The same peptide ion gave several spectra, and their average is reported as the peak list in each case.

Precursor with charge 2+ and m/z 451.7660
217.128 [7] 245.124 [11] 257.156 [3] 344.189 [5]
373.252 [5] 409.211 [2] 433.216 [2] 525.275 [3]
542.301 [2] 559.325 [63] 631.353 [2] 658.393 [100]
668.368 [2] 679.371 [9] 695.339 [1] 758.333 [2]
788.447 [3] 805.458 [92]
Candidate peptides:
1) PFVWVVR, 99%
Mods: none
Chemical formula: C46H67N11O8
Calculated mass: 901.5174 Da
Backbone bonds with an ion: 4 of 6
Residues the ladder does not order: V5-R7
Assignments: a2 = 217.128 | b2 = 245.124 | y2-NH3 = 257.156 | b3 = 344.189 | y3 = 373.252 | internal FVW = 433.216 | y4-NH3 = 542.301 | y4 = 559.325 | y5 = 658.393 | y6 = 805.458

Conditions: The material is from Zea mays. Fragmentation = CID.